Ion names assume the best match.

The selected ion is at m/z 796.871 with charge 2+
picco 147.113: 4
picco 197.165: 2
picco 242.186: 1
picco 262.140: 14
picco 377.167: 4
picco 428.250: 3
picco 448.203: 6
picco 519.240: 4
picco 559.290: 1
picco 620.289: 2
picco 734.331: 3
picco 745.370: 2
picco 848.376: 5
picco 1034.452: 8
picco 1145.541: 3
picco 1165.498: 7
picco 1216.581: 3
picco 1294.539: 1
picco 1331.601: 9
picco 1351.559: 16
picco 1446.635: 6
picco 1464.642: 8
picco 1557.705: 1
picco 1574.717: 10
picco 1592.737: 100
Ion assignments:
* 147.113 = y1
* 242.186 = b2
* 262.140 = y2
* 377.167 = y3
* 428.250 = b4
* 448.203 = y4
* 519.240 = y5
* 559.290 = b5
* 620.289 = y6
* 734.331 = y7
* 745.370 = b6
* 848.376 = y8
* 1034.452 = y9
* 1145.541 = b10
* 1165.498 = y10
* 1216.581 = b11
* 1294.539 = y11
* 1331.601 = b12
* 1351.559 = y12
* 1446.635 = b13
* 1464.642 = y13
* 1592.737 = prec
Candidate: KLGEMWNNTAADDK
Confidence: near certain, 99%
Modified residues: none; Formula: C67H105N19O24S; Bond coverage: 13 of 13; Observed mass: 1591.727 Da; Residues the ladder does not order: none

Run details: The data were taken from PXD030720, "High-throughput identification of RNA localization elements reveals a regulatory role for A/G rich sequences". The origin of the sample is Mus musculus. Recorded for this sample: material: RNA pull-down eluate from differentiated neuronal cell lysate; extract: desthiobiotinylated RNA affinity purification. Protein cleavage by trypsin. The data come from Q Exactive HF. These are deconvoluted peaks, so an ion of higher charge, the precursor included, can appear at its 1+ m/z.